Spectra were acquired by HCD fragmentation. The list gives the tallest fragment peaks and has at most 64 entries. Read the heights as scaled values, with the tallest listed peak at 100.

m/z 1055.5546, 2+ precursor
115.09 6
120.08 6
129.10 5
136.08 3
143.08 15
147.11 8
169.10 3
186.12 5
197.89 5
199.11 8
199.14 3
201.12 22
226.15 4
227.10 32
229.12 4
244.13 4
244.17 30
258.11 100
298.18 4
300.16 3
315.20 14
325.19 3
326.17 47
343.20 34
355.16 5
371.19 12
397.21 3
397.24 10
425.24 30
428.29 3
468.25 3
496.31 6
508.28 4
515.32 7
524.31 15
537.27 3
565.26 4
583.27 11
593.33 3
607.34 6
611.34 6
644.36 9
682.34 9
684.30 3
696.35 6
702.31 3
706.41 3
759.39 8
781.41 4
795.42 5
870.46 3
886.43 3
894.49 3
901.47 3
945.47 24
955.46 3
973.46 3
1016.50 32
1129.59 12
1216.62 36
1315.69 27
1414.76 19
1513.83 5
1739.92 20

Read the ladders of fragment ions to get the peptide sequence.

The precursor appears at m/z 1055.5546 with charge 2+; its neutral mass is 2109.095 Da.

We read the y series from the C-terminus, starting from water plus a proton (19.018):
y1 147.11: +128.09 = K
y2 244.17: +97.06 = P
y3 315.20: +71.03 = A
y4 428.29: +113.09 = L/I
y5 515.32: +87.03 = S
y6 644.36: +129.04 = E
y7 759.39: +115.03 = D
y8 945.47: +186.08 = W
y9 1016.50: +71.03 = A
y10 1129.59: +113.09 = L/I
y11 1216.62: +87.03 = S
y12 1315.69: +99.07 = V
y13 1414.76: +99.07 = V
y14 1513.83: +99.07 = V
y16 1739.92: +226.09 = possibly E + P
Final y -> MH+: 370.18 = a gap that this step does not resolve

Beginning at a proton (1.007), read the b ions from the N-terminus:
b2 143.08: +142.07 = tentatively A + A
b3 258.11: +115.03 = D
b4 371.19: +113.08 = L/I
b5 468.25: +97.06 = P
b7 696.35: +228.10 = possibly D + L/I, or E + V, or M + P, or N + N
b8 795.42: +99.07 = V
b9 894.49: +99.07 = V

b 468.25 plus y 1513.83 differs from the neutral mass plus two protons by 129.03 = E

So far the sequence reads (142.07 Da)DLPEVVVSLAWDESLAPK, with masses in place of the unread parts. Read L as L or I.

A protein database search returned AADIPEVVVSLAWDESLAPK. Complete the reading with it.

142.07: AA, 142.074 by calculation
Peptide mass: 2109.099 Da (calculated).

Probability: 99%
Assignments: a2+ = 115.09, y1-H2O+ = 129.10, b2+ = 143.08, y1+ = 147.11, internal AP = 169.10, internal PE-CO = 199.11, internal VV = 199.14, internal SL = 201.12, y2-H2O+ = 226.15, internal PE = 227.10, internal DI = 229.12, y2+ = 244.17, b3+ = 258.11, y3-NH3+ = 298.18, internal ADI = 300.16, y3+ = 315.20, internal DIP = 326.17, a4+ = 343.20, b4+ = 371.19, internal ADIP = 397.21, internal PEVV = 425.24, y4+ = 428.29, b5+ = 468.25, y5+ = 515.32, internal PEVVV = 524.31, internal PEVVVS = 611.34, y6+ = 644.36, b7+ = 696.35, y7+ = 759.39, b8+ = 795.42, y16++ = 870.46, b9+ = 894.49, y8+ = 945.47, y9+ = 1016.50, y10+ = 1129.59, y11+ = 1216.62, y12+ = 1315.69, y13+ = 1414.76, y14+ = 1513.83, y16+ = 1739.92